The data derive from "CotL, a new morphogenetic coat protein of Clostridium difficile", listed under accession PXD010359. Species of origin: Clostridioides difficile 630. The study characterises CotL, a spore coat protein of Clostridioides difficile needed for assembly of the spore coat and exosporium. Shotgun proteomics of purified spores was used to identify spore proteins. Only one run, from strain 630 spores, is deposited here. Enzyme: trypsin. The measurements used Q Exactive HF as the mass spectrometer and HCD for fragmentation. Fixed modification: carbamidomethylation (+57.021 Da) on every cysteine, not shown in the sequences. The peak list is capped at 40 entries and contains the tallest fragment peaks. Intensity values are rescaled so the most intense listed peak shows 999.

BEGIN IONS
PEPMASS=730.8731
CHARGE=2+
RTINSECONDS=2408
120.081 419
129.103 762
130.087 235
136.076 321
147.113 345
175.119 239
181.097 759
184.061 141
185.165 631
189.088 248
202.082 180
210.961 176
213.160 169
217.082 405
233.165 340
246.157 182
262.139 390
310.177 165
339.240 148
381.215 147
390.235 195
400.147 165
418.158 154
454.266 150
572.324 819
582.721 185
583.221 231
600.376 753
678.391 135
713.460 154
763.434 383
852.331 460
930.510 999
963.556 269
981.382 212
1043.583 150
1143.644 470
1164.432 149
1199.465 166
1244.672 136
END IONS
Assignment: SESNIGCIPLKDK, very high
Formula: C61H105N17O22S; Calculated monoisotopic mass: 1459.7341 Da; Backbone bonds with an ion: 8 of 12; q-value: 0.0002; Protein: serine-type D-Ala-D-Ala carboxypeptidase (CD630_05150, Q188W3); Location: 375-387; Taxon: Clostridioides difficile
Annotated peaks: y8 = 930.510, y1-H2O = 129.103, y5 = 600.376, b2 = 217.082, y2 = 262.139, y1 = 147.113, a2 = 189.088, y1-NH3 = 130.087, y3 = 390.235, b4-H2O = 400.147, b4 = 418.158, y6 = 713.460, y9 = 1043.583, int PLKD = 454.266, int PLK = 339.240, y11 = 1244.672